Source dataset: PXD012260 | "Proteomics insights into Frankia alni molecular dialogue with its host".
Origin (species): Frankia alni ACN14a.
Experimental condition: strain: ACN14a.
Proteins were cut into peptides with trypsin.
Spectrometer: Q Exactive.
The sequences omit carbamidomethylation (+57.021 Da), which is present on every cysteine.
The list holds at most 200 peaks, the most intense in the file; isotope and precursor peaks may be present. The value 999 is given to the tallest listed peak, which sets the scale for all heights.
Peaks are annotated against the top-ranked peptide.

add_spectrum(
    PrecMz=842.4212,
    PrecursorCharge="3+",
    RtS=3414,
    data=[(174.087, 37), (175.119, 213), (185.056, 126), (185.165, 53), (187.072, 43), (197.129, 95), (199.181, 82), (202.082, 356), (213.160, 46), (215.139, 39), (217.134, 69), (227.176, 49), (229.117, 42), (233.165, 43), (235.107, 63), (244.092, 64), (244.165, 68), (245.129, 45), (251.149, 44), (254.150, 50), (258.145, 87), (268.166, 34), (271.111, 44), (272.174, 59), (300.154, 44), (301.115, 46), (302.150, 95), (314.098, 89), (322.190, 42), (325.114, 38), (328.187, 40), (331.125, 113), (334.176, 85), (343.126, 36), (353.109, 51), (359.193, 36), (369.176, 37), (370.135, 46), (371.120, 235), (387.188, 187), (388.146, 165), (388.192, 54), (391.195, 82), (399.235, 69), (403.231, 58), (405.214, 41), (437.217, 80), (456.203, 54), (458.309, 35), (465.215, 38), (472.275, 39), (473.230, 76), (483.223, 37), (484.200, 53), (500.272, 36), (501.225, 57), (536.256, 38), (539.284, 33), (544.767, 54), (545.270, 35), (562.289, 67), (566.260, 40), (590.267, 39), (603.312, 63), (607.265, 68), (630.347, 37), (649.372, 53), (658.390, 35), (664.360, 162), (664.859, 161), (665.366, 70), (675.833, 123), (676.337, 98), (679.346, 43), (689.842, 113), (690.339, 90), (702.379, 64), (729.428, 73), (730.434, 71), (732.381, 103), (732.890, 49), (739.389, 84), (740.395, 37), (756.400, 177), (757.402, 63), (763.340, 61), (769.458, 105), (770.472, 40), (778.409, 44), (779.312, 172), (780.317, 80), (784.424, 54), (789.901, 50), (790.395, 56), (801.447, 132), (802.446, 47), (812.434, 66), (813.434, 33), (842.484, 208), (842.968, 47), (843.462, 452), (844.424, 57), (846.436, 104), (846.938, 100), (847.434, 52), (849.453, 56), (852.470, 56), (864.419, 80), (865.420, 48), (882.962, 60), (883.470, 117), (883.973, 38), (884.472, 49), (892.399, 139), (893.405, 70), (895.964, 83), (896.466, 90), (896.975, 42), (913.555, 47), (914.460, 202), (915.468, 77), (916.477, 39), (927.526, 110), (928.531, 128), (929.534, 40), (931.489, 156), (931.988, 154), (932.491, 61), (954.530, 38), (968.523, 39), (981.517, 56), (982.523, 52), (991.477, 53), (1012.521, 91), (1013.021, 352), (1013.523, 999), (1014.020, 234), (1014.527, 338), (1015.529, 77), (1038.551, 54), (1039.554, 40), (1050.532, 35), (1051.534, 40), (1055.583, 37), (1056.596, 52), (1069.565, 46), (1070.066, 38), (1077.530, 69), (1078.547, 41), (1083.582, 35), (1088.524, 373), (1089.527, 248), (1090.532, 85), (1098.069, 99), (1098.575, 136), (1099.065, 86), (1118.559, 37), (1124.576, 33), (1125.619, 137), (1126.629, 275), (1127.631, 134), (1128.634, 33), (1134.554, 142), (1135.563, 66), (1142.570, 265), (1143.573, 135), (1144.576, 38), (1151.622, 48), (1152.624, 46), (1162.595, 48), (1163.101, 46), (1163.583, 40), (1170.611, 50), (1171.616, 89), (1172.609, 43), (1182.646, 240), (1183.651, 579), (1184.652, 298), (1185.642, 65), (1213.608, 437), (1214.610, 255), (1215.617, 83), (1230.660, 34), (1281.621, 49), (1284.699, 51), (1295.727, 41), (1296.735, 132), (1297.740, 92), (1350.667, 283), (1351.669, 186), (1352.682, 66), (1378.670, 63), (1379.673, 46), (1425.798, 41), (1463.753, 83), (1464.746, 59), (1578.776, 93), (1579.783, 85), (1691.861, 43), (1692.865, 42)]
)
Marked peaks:
mz,ion
175.119,y1 +R
403.231,y3 +LD
603.312,y5 +AE
702.379,y6 +V
801.447,y7 +V
1013.523,y9 +PD
1142.570,y10 +E
1213.608,y11 +A
1350.667,y12 +H
675.833,y12^2+
1463.753,y13 +L
732.381,y13^2+
1578.776,y14 +D
789.901,y14^2+
1691.861,y15 +I
846.436,y15^2+
895.964,y16^2+ +V
931.489,y17^2+ +A
1013.021,y18^2+ +Y
1069.565,y19^2+ +I
1098.069,y20^2+ +G
1162.595,y21^2+ +E
202.082,b2 +SN
331.125,b3 +E
388.146,b4 +G
501.225,b5 +I
1118.559,b21^2+
784.424,y7-NH3
185.056,b2-NH3
314.098,b3-NH3
370.135,b4-H2O
371.120,b4-NH3
483.223,b5-H2O
484.200,b5-NH3
174.087,a2
185.165,VI-CO internal
187.072,EG internal
213.160,VI internal
229.117,ID internal
235.107,YA internal
244.092,NE internal
251.149,LH internal
300.154,EGI internal
301.115,NEG internal
322.190,LHA internal
328.187,VID internal
334.176,GIY internal
405.214,GIYA internal
437.217,DLHA internal
676.337,y12^2+ iso1
802.446,y7 iso1
846.938,y15^2+ iso1
847.434,y15^2+ iso2
896.466,y16^2+ iso1
896.975,y16^2+ iso2
931.988,y17^2+ iso1
932.491,y17^2+ iso2
1014.527,y9 iso1
1015.529,y9 iso2
1070.066,y19^2+ iso1
1098.575,y20^2+ iso1
1143.573,y10 iso1
1144.576,y10 iso2
1163.101,y21^2+ iso1
1214.610,y11 iso1
1215.617,y11 iso2
1351.669,y12 iso1
1352.682,y12 iso2
1464.746,y13 iso1
1579.783,y14 iso1
1692.865,y15 iso1
Peptide: SNEGIYAVIDLHAEPDVVAELDR
Probability: 99%
Modified residues: none; Mass error: -1.1 ppm; Explained intensity: 43%; Cleavages seen: 19 of 22; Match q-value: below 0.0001; Protein match: Small ribosomal subunit protein bS6 (rpsF, Q0RAR4); Residues: 48-70; Organism: Frankia alni